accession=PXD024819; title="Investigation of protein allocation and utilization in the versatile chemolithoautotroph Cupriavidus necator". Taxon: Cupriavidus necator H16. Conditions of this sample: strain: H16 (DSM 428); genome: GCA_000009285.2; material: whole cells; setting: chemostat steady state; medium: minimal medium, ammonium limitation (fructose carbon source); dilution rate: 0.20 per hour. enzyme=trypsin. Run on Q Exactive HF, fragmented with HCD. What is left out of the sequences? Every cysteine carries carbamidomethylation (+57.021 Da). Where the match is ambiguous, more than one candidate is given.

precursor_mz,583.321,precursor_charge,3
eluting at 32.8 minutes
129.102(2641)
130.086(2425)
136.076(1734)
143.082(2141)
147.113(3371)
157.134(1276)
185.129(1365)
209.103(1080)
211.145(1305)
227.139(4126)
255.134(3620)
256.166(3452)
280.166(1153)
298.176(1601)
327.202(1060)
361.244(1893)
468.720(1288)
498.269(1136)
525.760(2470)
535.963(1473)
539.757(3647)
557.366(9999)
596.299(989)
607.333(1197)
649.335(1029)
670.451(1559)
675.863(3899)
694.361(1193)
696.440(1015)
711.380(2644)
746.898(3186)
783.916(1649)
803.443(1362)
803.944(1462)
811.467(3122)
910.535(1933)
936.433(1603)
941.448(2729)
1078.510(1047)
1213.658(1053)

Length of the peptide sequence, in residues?
17 residues in total.

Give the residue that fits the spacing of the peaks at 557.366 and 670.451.
The distance between the peaks is 113.085, which fits the residue mass of leucine or isoleucine (L/I), 113.084.

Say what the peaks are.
{"y5": 557.37, "y12++": 675.86, "b11++": 539.76, "b3": 256.17, "y1": 147.11, "y14++": 746.90, "b10": 941.45, "y13++": 711.38, "y1-H2O": 129.10, "y1-NH3": 130.09, "b2": 143.08, "y3": 361.24, "imm(Y)": 136.08, "internal PVT": 298.18, "y6": 670.45, "y15+++": 535.96, "y15++ 13C": 803.94, "internal AL": 185.13, "y15++": 803.44, "internal IP": 211.15, "internal AL-CO": 157.13, "y11++": 607.33, "b14++": 694.36, "internal PVT-H2O": 280.17, "y14+++": 498.27, "internal AH": 209.10, "b4": 327.20, "y11": 1213.66, "b11": 1078.51, "b12++": 596.30}

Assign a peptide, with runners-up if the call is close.
  AALAAHGEGYHIPVTLK - very strong, 99%